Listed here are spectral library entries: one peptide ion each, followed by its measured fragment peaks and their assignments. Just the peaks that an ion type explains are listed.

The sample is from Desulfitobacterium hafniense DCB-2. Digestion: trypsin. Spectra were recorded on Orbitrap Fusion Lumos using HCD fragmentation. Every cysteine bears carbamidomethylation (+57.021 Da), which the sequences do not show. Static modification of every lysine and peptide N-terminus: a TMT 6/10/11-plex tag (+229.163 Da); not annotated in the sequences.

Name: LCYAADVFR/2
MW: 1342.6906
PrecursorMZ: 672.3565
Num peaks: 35
120.081 21 imm(F)
133.044 4 imm(C(cam))
136.076 11 imm(Y)
158.093 12 y1-NH3
175.120 57 y1
219.150 6 internal-VF-CO
230.171 86 tag ion
247.145 4 internal-VF
258.110 6 internal-AAD
296.108 11 internal-CY-CO
305.162 22 y2-NH3
315.261 18 a1
322.189 9 y2
324.103 9 internal-CY
343.256 23 b1
395.140 12 internal-CYA
404.232 4 y3-NH3
421.174 5 internal-YAAD
421.258 66 y3
475.293 4 a2
503.288 27 b2
519.258 4 y4-NH3
536.285 4 y4
607.322 5 y5
638.357 14 a3
666.352 25 b3
678.359 7 y6
709.392 4 a4
737.388 21 b4
808.426 8 b5
841.424 10 y7
923.453 100 b6
994.524 4 a7
1001.453 26 y8
1022.521 12 b7
Chance of being right: 99%

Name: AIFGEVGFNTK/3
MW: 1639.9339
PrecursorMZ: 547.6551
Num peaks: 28
102.055 8 imm(E)
120.081 85 imm(F)
177.103 22 internal-FG-CO
187.072 7 internal-GE
205.098 6 internal-FG
230.171 40 tag ion
273.214 6 a1
287.183 7 y3-H2O^2+
301.209 25 b1
376.278 53 y1
386.299 8 a2
414.294 35 b2
459.315 4 y2-H2O
477.326 39 y2
561.363 23 b3
573.359 11 y3-H2O
574.344 18 y3-NH3
591.370 45 y3
618.385 33 b4
719.433 33 a5
738.439 9 y4
747.428 100 b5
777.449 5 y5-H2O
778.436 9 y5-NH3
795.460 15 y5
846.496 11 b6
903.518 26 b7
904.521 28 b7 iso1
Chance of being right: 99%

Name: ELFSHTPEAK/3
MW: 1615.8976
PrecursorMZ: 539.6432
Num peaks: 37
110.072 100 imm(H)
120.082 6 imm(F)
171.114 3 internal-TP-CO
197.105 8 internal-SH-CO
199.109 18 internal-TP
225.100 6 internal-SH
227.104 13 internal-PE
230.172 34 tag ion
239.116 7 internal-HT
298.142 3 internal-PEA
326.149 2 internal-SHT
331.221 8 a1
337.211 22 y4^2+
359.216 31 b1
376.279 30 y1
413.231 8 b5-H2O^2+
422.236 13 b5^2+
444.306 8 a2
447.261 7 y6-H2O^2+
447.317 71 y2
463.755 4 b6-H2O^2+
472.302 43 b2
472.760 13 b6^2+
533.642 17 parent-H2O^3+
533.976 25 parent-H2O^3+ iso1
534.310 45 parent-H2O^3+ iso2
558.351 7 y3-H2O
576.361 41 y3
591.376 11 a3
619.371 51 b3
673.415 97 y4
678.409 14 a4
688.394 27 b4-H2O
706.404 87 b4
774.464 7 y5
815.470 7 a5
843.464 6 b5
Chance of being right: 99%

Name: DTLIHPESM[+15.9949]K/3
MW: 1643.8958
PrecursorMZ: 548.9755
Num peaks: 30
110.072 100 imm(H)
199.109 23 internal-PE-CO
223.156 4 internal-IH-CO
227.104 19 internal-PE
230.171 30 tag ion
235.120 5 internal-HP
251.151 3 internal-IH
314.136 5 internal-PES
345.199 7 b1
376.278 22 y1
386.726 9 y5-CH4SO^2+
405.241 8 b5^2+
418.252 5 a2
418.725 12 y5^2+
446.248 29 b2
459.316 10 y2-CH4SO
523.314 3 y2
531.336 16 a3
541.321 3 b3-H2O
546.348 47 y3-CH4SO
559.332 78 b3
610.346 13 y3
644.421 13 a4
672.416 91 b4
675.390 25 y4-CH4SO
739.388 9 y4
772.443 45 y5-CH4SO
781.479 8 a5
809.475 17 b5
836.442 6 y5
Chance of being right: 99%

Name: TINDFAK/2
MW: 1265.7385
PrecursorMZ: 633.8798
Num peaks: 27
120.081 3 imm(F)
230.078 3 internal-ND
230.171 100 tag ion
303.224 19 a1
331.220 41 b1
343.163 3 internal-IND
376.278 35 y1
377.147 3 internal-NDF
416.309 9 a2
426.294 2 b2-H2O
444.305 13 b2
447.315 20 y2
530.353 4 a3
558.348 11 b3
594.384 42 y3
624.875 4 parent-H2O^2+
625.369 6 parent-NH3^2+
655.365 2 b4-H2O
673.375 66 b4
709.412 13 y4
792.449 6 a5
806.428 3 y5-NH3
820.445 20 b5
823.455 23 y5
863.487 4 a6
891.482 12 b6
936.540 18 y6
Chance of being right: 99%